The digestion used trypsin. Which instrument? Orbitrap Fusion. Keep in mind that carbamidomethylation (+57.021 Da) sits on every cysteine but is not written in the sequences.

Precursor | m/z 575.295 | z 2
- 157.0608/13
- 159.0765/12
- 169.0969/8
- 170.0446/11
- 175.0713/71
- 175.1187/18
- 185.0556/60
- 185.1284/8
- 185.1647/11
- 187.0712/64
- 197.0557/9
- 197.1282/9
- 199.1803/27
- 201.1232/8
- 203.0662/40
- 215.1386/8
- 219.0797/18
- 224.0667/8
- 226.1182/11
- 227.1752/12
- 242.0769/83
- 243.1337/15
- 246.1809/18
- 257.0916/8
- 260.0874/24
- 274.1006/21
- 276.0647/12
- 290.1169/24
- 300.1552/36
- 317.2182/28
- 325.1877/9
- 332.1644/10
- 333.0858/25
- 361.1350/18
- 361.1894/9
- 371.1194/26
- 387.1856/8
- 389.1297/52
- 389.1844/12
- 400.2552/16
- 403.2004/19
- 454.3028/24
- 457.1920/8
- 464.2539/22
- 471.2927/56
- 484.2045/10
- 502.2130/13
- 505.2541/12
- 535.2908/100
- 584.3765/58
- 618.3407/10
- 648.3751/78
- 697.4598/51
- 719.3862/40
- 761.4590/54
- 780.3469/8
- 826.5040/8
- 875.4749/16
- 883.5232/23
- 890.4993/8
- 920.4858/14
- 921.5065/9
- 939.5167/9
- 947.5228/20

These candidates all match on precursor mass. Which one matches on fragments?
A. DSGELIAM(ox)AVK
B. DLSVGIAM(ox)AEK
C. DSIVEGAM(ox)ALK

DSGELIAM(ox)AVK, listed as A. Per candidate, the matched b and y ions number 12 for A, 0 for B and 2 for C.

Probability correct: 0.99
Labelled peaks:
246.1809 → y2
317.2182 → y3
464.2539 → y4
535.2908 → y5
648.3751 → y6
761.4590 → y7
890.4993 → y8
947.5228 → y9
203.0662 → b2
260.0874 → b3
389.1297 → b4
502.2130 → b5
400.2552 → y4-CH4SO
471.2927 → y5-CH4SO
584.3765 → y6-CH4SO
697.4598 → y7-CH4SO
826.5040 → y8-CH4SO
883.5232 → y9-CH4SO
185.0556 → b2-H2O
242.0769 → b3-H2O
371.1194 → b4-H2O
484.2045 → b5-H2O
175.0713 → a2
361.1350 → a4
159.0765 → int GE-CO
185.1284 → int IA
187.0712 → int GE
199.1803 → int LI-CO
215.1386 → int EL-CO
219.0797 → int AM(ox)
227.1752 → int LI
243.1337 → int EL
290.1169 → int AM(ox)A
300.1552 → int GEL
332.1644 → int IAM(ox)
387.1856 → int SGEL
389.1844 → int AM(ox)AV
403.2004 → int IAM(ox)A